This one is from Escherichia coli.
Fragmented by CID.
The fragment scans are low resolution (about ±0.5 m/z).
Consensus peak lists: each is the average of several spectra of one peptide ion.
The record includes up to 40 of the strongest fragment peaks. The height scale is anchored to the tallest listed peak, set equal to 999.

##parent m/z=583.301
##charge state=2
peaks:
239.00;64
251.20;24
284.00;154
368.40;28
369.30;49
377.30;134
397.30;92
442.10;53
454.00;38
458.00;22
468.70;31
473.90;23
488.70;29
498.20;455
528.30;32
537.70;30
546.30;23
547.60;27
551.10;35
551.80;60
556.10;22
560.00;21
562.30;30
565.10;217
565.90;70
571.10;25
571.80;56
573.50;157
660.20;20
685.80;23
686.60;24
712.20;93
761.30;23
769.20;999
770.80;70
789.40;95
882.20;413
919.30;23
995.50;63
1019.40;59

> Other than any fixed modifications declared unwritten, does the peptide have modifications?
Yes, report oxidation on M6.

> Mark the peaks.
377.30 [y3] | 565.10 [y5] | 712.20 [y6] | 769.20 [y7] | 882.20 [y8] | 995.50 [y9] | 498.20 [y9^2+] | 284.00 [b3] | 397.30 [b4] | 789.40 [b8] | 1019.40 [b10] | 369.30 [a4] | 761.30 [a8] | 565.90 [y5 M+1]

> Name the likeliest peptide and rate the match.
1. GLLIGM[Oxidation]GMTEK - very high, 98%

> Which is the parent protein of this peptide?
Putative acyl-CoA dehydrogenase AidB (aidB, P33224), residues 177 to 187.

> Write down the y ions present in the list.
y3, y5, y6, y7, y8 and y9.

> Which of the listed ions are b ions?
b3, b4, b8 and b10.

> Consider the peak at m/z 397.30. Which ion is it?
The ion at m/z 397.30 is b4, corresponding to the first 4 residues (GLLI), charge 1+.